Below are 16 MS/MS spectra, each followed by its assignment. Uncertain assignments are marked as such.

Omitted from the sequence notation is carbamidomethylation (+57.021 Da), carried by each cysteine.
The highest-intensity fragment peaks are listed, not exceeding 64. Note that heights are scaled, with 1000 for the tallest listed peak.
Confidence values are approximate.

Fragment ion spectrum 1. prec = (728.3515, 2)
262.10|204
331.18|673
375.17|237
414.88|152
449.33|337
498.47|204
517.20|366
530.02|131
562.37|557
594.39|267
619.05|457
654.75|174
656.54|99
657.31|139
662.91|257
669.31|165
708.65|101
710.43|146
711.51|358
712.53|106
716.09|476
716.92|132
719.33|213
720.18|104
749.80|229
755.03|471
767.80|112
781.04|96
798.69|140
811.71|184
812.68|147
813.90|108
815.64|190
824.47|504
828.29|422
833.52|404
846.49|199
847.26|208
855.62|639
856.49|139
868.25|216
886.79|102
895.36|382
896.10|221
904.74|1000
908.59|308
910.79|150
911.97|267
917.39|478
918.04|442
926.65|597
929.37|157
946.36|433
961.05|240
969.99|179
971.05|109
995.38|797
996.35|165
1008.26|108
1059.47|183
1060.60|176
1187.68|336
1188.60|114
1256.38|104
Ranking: no peptide assigned

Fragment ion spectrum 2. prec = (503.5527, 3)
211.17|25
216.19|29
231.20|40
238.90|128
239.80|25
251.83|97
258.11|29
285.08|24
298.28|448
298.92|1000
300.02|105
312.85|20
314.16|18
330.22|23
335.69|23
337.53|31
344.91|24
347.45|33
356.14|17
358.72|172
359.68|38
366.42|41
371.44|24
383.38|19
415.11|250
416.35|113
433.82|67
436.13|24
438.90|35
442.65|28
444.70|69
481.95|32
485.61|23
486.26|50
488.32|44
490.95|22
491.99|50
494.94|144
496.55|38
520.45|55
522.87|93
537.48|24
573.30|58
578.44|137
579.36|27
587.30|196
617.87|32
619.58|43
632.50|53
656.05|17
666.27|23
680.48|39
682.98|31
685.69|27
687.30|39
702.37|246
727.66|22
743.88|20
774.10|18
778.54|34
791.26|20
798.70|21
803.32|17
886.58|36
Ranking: unassigned

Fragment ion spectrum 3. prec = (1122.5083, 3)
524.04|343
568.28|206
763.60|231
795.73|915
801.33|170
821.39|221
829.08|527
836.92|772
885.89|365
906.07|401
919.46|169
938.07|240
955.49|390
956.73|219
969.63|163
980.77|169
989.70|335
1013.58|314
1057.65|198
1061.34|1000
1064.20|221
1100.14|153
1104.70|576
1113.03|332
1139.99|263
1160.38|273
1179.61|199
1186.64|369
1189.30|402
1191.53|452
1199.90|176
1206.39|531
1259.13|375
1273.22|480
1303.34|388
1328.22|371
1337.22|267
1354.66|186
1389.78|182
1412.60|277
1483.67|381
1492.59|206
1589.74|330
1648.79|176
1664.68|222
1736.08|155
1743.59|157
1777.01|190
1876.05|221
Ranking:
  SILDTYQPAPLGEDFEPDS(+79.97)PSAPVTEQPER (fairly high, 85%)
  SILDTYQPAPLGEDFEPDSPS(+79.97)APVTEQPER (very low, 5%)
Mass error: +0.2 ppm
Bonds covered: 8 of 29
Order taken from the database: S1-Y6, P8-A9, P10-L11, G12-E16, D18-A22, P23-T25, E26-R30
Fragment ions for the leading candidate:
524.04|343 [?]
568.28|206 [?]
763.60|231 [?]
795.73|915 [y14++]
801.33|170 [?]
821.39|221 [b7]
829.08|527 [?]
836.92|772 [?]
885.89|365 [?]
906.07|401 [?]
919.46|169 [?]
938.07|240 [?]
955.49|390 [y8]
956.73|219 [?]
969.63|163 [?]
980.77|169 [?]
989.70|335 [b9]
1013.58|314 [?]
1057.65|198 [?]
1061.34|1000 [?]
1064.20|221 [?]
1100.14|153 [?]
1104.70|576 [?]
1113.03|332 [?]
1139.99|263 [?]
1160.38|273 [?]
1179.61|199 [?]
1186.64|369 [?]
1189.30|402 [y21++]
1191.53|452 [?]
1199.90|176 [b11]
1206.39|531 [b22++]
1259.13|375 [?]
1273.22|480 [y23++]
1303.34|388 [?]
1328.22|371 [?]
1337.22|267 [y24++]
1354.66|186 [b25++]
1389.78|182 [?]
1412.60|277 [?]
1483.67|381 [?]
1492.59|206 [y13]
1589.74|330 [y14]
1648.79|176 [?]
1664.68|222 [?]
1736.08|155 [?]
1743.59|157 [?]
1777.01|190 [b16]
1876.05|221 [?]

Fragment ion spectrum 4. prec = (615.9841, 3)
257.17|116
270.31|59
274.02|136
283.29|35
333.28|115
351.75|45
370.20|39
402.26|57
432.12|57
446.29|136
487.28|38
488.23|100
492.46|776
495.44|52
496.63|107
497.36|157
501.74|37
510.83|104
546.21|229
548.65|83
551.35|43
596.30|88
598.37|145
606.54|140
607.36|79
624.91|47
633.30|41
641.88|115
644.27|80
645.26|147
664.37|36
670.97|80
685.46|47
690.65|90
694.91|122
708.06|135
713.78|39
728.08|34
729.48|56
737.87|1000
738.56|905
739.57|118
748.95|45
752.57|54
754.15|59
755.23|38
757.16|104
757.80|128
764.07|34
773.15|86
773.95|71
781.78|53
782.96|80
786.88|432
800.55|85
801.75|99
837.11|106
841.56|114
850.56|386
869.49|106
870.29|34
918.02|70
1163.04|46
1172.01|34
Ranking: no reliable match

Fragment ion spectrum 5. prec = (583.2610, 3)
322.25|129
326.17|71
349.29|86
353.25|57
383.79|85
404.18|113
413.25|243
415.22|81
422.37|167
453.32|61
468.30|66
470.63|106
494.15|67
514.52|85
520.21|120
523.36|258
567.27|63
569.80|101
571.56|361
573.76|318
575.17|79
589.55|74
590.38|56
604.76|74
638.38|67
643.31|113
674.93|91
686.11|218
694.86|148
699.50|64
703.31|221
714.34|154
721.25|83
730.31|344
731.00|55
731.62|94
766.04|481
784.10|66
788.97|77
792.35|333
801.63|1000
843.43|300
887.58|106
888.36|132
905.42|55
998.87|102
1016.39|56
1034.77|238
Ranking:
  RGGEGEGAEDSDDIAAAK (fairly high, 95%)
Mass error: -2.6 ppm
Bonds covered: 10 of 17
Order taken from the database: R1-E4, G5-G7, D10-S11
Fragment ions:
322.25|129 [b7++]
326.17|71 [?]
349.29|86 [?]
353.25|57 [?]
383.79|85 [?]
404.18|113 [?]
413.25|243 [b9-H2O++]
415.22|81 [?]
422.37|167 [b9++]
453.32|61 [y9++]
468.30|66 [?]
470.63|106 [?]
494.15|67 [?]
514.52|85 [?]
520.21|120 [?]
523.36|258 [b11++]
567.27|63 [?]
569.80|101 [?]
571.56|361 [?]
573.76|318 [?]
575.17|79 [?]
589.55|74 [?]
590.38|56 [?]
604.76|74 [?]
638.38|67 [b13++]
643.31|113 [b7]
674.93|91 [y14++]
686.11|218 [?]
694.86|148 [b14++]
699.50|64 [?]
703.31|221 [y7]
714.34|154 [b8]
721.25|83 [?]
730.31|344 [b15++]
731.00|55 [?]
731.62|94 [?]
766.04|481 [b16++]
784.10|66 [?]
788.97|77 [?]
792.35|333 [b17-H2O++]
801.63|1000 [b17++]
843.43|300 [b9]
887.58|106 [?]
888.36|132 [?]
905.42|55 [y9]
998.87|102 [?]
1016.39|56 [y10-H2O]
1034.77|238 [?]

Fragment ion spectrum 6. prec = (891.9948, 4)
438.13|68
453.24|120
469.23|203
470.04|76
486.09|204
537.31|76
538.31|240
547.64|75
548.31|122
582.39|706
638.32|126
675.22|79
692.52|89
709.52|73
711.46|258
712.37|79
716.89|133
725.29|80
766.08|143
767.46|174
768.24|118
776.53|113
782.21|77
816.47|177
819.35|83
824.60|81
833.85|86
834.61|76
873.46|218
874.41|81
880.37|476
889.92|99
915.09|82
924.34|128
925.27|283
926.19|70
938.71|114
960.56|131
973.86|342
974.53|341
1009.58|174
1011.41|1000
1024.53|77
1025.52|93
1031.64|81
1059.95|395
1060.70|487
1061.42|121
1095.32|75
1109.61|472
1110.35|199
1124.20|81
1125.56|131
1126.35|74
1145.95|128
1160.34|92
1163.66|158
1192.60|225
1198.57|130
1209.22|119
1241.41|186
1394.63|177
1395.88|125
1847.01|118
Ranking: unidentified

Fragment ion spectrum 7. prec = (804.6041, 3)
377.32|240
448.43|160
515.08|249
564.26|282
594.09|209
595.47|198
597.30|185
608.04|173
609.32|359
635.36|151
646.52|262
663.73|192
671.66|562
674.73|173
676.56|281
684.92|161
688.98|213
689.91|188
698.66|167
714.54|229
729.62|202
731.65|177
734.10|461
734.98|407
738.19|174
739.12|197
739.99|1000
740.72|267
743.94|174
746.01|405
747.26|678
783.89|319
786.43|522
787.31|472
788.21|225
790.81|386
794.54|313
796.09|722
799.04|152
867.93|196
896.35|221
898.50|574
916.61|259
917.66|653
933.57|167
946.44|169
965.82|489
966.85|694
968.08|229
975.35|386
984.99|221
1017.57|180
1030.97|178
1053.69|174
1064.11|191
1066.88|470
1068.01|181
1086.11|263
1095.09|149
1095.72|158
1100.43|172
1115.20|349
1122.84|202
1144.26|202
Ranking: unknown

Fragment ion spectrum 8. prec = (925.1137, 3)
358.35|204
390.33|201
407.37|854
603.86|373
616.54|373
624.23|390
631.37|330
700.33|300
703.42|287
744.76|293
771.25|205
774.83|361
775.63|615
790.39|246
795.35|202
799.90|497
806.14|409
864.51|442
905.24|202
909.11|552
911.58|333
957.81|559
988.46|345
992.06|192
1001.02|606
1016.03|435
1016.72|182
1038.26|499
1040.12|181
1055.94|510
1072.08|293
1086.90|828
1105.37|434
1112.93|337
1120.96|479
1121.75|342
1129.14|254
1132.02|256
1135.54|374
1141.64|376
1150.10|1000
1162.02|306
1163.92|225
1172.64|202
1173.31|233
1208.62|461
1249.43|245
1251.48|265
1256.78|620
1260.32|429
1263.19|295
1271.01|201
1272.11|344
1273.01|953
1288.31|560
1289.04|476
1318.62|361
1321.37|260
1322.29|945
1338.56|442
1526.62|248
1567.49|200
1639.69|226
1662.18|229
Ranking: no reliable match

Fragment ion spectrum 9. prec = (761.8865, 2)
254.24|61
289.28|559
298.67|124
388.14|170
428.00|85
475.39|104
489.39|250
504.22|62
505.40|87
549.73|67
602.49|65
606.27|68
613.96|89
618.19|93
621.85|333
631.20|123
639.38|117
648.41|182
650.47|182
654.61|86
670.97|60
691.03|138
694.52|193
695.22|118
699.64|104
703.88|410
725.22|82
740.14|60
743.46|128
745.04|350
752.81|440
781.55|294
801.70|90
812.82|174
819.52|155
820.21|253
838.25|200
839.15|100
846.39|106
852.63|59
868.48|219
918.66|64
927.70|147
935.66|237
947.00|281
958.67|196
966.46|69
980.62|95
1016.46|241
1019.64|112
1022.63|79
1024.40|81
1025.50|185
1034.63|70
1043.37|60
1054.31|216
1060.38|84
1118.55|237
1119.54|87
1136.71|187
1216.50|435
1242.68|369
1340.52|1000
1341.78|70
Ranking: no confident match

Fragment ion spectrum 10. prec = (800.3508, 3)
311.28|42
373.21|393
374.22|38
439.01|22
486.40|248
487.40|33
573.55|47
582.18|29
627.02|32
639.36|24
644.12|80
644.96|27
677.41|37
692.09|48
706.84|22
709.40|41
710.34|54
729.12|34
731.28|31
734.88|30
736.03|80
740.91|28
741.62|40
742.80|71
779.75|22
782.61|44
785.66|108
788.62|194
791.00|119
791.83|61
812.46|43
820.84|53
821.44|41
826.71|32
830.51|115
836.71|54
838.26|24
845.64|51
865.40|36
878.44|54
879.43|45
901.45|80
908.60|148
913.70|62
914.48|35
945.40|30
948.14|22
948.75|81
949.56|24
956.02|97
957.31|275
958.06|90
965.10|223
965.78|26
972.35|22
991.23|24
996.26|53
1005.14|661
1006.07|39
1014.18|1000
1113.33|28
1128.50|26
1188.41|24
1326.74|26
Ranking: unknown

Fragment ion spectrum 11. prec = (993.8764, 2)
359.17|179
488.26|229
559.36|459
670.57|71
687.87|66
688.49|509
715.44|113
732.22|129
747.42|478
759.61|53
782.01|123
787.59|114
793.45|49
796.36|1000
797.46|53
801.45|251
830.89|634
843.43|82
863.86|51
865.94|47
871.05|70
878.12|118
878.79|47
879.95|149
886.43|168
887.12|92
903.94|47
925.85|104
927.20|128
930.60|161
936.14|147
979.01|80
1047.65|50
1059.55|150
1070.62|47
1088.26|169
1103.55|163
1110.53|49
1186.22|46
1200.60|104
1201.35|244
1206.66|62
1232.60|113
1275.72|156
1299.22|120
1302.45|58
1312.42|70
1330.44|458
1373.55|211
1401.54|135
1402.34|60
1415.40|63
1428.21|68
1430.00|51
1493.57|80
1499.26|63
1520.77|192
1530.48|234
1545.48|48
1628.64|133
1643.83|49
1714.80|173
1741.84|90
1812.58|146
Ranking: not identified

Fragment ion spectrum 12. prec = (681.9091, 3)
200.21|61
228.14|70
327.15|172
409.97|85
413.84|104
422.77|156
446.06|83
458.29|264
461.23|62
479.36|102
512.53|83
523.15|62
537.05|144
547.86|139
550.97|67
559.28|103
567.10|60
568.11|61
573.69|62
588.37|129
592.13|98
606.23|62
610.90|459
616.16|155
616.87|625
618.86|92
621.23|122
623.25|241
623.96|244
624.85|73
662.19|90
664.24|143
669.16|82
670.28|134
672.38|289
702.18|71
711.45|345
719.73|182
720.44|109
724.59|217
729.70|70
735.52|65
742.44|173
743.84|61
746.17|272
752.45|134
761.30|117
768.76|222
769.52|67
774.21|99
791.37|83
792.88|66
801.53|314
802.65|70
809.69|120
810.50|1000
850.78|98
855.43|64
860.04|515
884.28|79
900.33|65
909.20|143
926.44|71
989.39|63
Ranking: no confident match

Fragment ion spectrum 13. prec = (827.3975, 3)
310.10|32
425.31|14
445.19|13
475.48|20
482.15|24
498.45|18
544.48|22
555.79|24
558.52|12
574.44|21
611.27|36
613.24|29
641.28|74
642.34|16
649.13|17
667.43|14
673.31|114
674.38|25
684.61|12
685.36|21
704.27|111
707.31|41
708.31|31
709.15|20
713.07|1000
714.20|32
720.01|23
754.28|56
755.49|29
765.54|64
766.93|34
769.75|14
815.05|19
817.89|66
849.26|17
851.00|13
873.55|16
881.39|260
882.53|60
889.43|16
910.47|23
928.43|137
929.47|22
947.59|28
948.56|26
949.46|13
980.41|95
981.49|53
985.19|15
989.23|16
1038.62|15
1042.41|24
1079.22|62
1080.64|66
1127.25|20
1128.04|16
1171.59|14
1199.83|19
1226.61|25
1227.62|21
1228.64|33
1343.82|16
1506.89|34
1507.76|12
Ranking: no peptide assigned

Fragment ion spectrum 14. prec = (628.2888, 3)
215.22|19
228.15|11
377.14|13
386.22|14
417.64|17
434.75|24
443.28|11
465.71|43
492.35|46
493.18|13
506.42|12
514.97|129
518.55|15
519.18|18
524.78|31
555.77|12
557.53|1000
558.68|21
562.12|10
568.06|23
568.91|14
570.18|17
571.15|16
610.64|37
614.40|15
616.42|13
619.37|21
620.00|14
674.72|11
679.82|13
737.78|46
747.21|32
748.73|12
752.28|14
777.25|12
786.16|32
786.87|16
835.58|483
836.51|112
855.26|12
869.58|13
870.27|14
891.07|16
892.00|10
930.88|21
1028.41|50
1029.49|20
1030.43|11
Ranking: no peptide assigned

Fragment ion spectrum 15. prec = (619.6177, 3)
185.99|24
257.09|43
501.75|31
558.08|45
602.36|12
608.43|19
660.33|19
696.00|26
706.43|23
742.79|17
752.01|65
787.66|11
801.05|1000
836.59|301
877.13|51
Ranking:
  NAAPIAGM(+15.99)HFYGSS(+79.97)LPK (very low, 30%)
  NAAPIAGM(+15.99)HFYGS(+79.97)SLPK (very low, 30%)
  NAAPIAGM(+15.99)HFY(+79.97)GSSLPK (very low, 25%)
Fragment ions for the leading candidate:
185.99|24 [b2]
257.09|43 [?]
501.75|31 [?]
558.08|45 [?]
602.36|12 [?]
608.43|19 [?]
660.33|19 [?]
696.00|26 [y12++]
706.43|23 [?]
742.79|17 [?]
752.01|65 [y14-H3PO4++]
787.66|11 [?]
801.05|1000 [y14++]
836.59|301 [y15++]
877.13|51 [?]

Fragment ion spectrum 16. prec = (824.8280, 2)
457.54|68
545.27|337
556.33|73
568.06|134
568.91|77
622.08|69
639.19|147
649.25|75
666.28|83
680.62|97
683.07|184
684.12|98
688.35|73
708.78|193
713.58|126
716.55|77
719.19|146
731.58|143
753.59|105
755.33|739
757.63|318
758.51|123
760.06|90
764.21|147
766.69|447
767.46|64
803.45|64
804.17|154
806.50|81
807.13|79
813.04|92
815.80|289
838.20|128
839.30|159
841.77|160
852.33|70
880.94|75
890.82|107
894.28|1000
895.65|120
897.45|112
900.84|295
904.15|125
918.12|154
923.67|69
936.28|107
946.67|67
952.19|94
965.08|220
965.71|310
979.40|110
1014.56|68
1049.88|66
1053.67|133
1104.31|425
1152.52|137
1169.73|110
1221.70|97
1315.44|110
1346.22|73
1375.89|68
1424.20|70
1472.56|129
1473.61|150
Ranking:
  STATS(+79.97)GVAT(+79.97)PAPEAASA (very low, 35%)
  STAT(+79.97)SGVAT(+79.97)PAPEAASA (very low, 20%)
  ST(+79.97)ATSGVAT(+79.97)PAPEAASA (very low, 15%)
  S(+79.97)TATSGVAT(+79.97)PAPEAASA (very low, 15%)
Fragment ions for the leading candidate:
457.54|68 [?]
545.27|337 [y6]
556.33|73 [?]
568.06|134 [?]
568.91|77 [?]
622.08|69 [?]
639.19|147 [?]
649.25|75 [?]
666.28|83 [b7-H2O]
680.62|97 [?]
683.07|184 [?]
684.12|98 [?]
688.35|73 [?]
708.78|193 [?]
713.58|126 [y8]
716.55|77 [?]
719.19|146 [?]
731.58|143 [?]
753.59|105 [?]
755.33|739 [b8]
757.63|318 [?]
758.51|123 [?]
760.06|90 [?]
764.21|147 [?]
766.69|447 [?]
767.46|64 [?]
803.45|64 [?]
804.17|154 [?]
806.50|81 [?]
807.13|79 [?]
813.04|92 [?]
815.80|289 [precursor-H2O++]
838.20|128 [b9-H3PO4]
839.30|159 [?]
841.77|160 [?]
852.33|70 [?]
880.94|75 [?]
890.82|107 [?]
894.28|1000 [y9]
895.65|120 [?]
897.45|112 [?]
900.84|295 [?]
904.15|125 [?]
918.12|154 [?]
923.67|69 [?]
936.28|107 [b9]
946.67|67 [?]
952.19|94 [?]
965.08|220 [?]
965.71|310 [y10]
979.40|110 [?]
1014.56|68 [?]
1049.88|66 [?]
1053.67|133 [?]
1104.31|425 [b11]
1152.52|137 [?]
1169.73|110 [?]
1221.70|97 [?]
1315.44|110 [?]
1346.22|73 [?]
1375.89|68 [?]
1424.20|70 [?]
1472.56|129 [b15]
1473.61|150 [?]

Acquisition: The study asks which phosphorylation events depend on the kinase TAR1 in Chlamydomonas reinhardtii under photoautotrophic nitrogen-deficient conditions with air containing 5% CO2. Wild type, the tar1-1 mutant and a third line (C1, probably a complemented line) were sampled at 0, 0.5 and 6 h, with four replicates each, for phosphoproteomics. The proteins had been digested by trypsin. Acquisition instrument: LTQ Orbitrap. Fragment m/z values are accurate only to about 0.5.